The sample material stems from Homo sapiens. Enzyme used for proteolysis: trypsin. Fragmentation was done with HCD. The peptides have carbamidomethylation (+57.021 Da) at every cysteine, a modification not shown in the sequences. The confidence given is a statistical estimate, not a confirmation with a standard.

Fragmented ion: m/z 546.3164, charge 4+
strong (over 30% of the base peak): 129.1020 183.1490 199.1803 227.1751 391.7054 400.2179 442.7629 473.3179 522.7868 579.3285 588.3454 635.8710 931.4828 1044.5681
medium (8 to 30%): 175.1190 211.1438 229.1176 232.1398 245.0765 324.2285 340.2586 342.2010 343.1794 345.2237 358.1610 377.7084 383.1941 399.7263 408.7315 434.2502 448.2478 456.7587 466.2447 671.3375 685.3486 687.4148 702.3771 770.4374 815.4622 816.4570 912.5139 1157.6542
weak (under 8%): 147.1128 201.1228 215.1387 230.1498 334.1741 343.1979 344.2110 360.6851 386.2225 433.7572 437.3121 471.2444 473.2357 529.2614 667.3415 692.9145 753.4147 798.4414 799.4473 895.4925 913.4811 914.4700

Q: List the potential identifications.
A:
#1 KTKTENPLILIDEVDKIGR	99%

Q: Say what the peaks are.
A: 175.1190 y1, 232.1398 y2, 345.2237 y3, 473.3179 y4, 687.4148 y6, 344.2110 y6++, 816.4570 y7, 408.7315 y7++, 931.4828 y8, 466.2447 y8++, 1044.5681 y9, 522.7868 y9++, 1157.6542 y10, 579.3285 y10++, 635.8710 y11++, 230.1498 b2, 702.3771 b6, 400.2179 b7++, 912.5139 b8, 456.7587 b8++, 798.4414 y7-H2O, 399.7263 y7-H2O++, 913.4811 y8-H2O, 685.3486 b6-NH3, 343.1794 b6-NH3++, 391.7054 b7-NH3++, 895.4925 b8-NH3, 448.2478 b8-NH3++, 183.1490 int(PL-CO), 199.1803 int(LI-CO), 201.1228 int(ID-CO), 211.1438 int(PL), 227.1751 int(LI), 229.1176 int(ID), 245.0765 int(DE), 324.2285 int(PLI), 340.2586 int(LIL), 342.2010 int(LID), 343.1979 int(VDK), 358.1610 int(IDE), 437.3121 int(PLIL), 471.2444 int(LIDE), 473.2357 int(KTEN), 799.4473 y7-H2O 13C

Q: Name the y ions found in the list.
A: y1, y2, y3, y4, y6, y7, y8, y9, y10 and y11.

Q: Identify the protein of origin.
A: Lon protease homolog, mitochondrial (LONP1, P36776), residues 579 to 597.

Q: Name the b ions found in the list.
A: b2, b6, b7 and b8.